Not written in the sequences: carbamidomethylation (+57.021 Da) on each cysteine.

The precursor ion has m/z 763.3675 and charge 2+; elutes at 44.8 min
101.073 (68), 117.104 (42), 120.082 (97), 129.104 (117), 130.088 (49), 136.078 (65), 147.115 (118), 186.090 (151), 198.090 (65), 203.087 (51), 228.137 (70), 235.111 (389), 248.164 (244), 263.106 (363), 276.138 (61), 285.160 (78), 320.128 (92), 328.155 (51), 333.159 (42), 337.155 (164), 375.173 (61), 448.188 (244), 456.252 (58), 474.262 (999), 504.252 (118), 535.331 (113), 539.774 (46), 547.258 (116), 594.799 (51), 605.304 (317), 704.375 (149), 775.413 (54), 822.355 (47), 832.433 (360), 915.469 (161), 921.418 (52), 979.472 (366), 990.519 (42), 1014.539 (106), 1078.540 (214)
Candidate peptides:
  DFGQVM[Oxidation]GAVMPETK	99%
Elemental formula: C65H104N16O22S2
Monoisotopic mass: 1524.6953 Da
Precursor mass error: +16.5 ppm
Intensity explained: 88%
Backbone bonds with an ion: 11 of 13
Protein match: GatB/YqeY domain-containing protein (RAK27_04880, A0AAW9JQW5)
Residues: 117-130
Organism: Carnobacterium maltaromaticum
Observed mass: 1524.720 Da
Matched peaks:
* 474.26 = y4
* 235.11 = a2
* 979.47 = y9
* 263.11 = b2
* 832.43 = y8
* 605.30 = y5
* 248.16 = y2
* 448.19 = b4
* 1078.54 = y10
* 915.47 = y9-CH4SO
* 186.09 = int GQ
* 704.38 = y6
* 147.12 = y1
* 129.10 = y1-H2O
* 547.26 = b5
* 1014.54 = y10-CH4SO
* 120.08 = imm F
* 320.13 = b3
* 285.16 = int GQV
* 228.14 = int QV
* 101.07 = imm Q
* 375.17 = int QVM[Oxidation]
* 456.25 = y4-H2O
* 775.41 = y7
* 921.42 = b9
* 328.16 = int PET
* 594.80 = y11-H2O²⁺
* 130.09 = y1-NH3
* 822.36 = b8
* 539.77 = y10²⁺
* 333.16 = int FGQ

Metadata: Conditions of this sample: material: bacterial cells; medium: meat simulation medium; time: exponential growth phase. Protein digestion was performed with trypsin. The fragmentation method was HCD, and the measurements were made on Q Exactive HF-X.